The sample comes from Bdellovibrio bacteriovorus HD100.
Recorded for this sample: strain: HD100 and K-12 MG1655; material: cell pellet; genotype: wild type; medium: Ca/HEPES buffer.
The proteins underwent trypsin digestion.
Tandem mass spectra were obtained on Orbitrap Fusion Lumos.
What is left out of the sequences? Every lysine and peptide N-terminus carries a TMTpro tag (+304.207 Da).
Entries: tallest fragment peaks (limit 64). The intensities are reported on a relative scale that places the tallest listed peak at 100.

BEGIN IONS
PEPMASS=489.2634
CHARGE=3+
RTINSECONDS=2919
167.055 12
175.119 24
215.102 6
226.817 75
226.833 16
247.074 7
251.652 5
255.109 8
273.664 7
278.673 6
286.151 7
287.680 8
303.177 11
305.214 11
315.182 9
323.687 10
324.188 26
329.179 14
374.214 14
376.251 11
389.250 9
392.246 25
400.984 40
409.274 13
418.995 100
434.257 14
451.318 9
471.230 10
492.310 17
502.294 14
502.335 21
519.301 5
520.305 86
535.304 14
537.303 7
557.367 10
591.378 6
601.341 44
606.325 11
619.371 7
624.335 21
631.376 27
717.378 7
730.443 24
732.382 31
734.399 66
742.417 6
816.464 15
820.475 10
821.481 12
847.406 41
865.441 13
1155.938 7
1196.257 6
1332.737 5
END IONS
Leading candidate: SQVDMLNAQR
Reliability: 99%
PTMs: only the fixed ones | Chemical formula: C54[13C]7H105N17[15N]2O20S | Calculated mass: 1464.7680 Da | Precursor mass error: +0.3 ppm | Share of listed intensity explained: 43% | Backbone bonds with an ion: 8 of 9 | Protein: FHA domain-containing protein (Bd0474, Q6MQJ2) | Neutral mass: 1464.768 Da | Order taken from the database: L6-N7
Identified fragments:
- 175.12: y1 +R
- 303.18: y2 +Q
- 374.21: y3 +A
- 601.34: y5 +LN
- 732.38: y6 +M
- 847.41: y7 +D
- 392.25: b1 +S
- 520.31: b2 +Q
- 619.37: b3 +V
- 734.40: b4 +D
- 865.44: b5 +M
- 286.15: y2-NH3
- 471.23: y4-NH3
- 502.29: b2-H2O
- 717.38: b4-NH3
- 492.31: a2
- 591.38: a3
- 215.10: int VD
- 247.07: int DM
- 305.21: whole tag